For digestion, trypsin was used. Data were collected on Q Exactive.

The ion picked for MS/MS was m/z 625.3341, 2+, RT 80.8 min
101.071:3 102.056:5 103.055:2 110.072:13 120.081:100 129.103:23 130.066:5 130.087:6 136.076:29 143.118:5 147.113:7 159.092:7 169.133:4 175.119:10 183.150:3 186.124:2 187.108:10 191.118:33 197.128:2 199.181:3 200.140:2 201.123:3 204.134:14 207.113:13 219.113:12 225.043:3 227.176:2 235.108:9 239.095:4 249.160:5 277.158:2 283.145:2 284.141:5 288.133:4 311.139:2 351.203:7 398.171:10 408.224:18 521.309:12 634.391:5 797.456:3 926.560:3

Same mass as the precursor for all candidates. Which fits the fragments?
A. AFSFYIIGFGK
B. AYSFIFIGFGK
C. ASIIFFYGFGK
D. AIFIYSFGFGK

Choice A, AFSFYIIGFGK.

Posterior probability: 99%
Annotated peaks: 120.081 -> Imm-F; 191.118 -> a2; 136.076 -> Imm-Y; 129.103 -> y1-H2O; 408.224 -> y4; 204.134 -> y2; 207.113 -> internal FS-CO; 219.113 -> b2; 521.309 -> y5; 398.171 -> internal SFY; 187.108 -> y2-NH3; 235.108 -> internal FS; 147.113 -> y1; 351.203 -> y3; 130.087 -> y1-NH3; 634.391 -> y6; 288.133 -> b3-H2O; 199.181 -> internal II-CO; 797.456 -> y7; 283.145 -> internal FY-CO; 227.176 -> internal II; 311.139 -> internal FY; 186.124 -> y2-H2O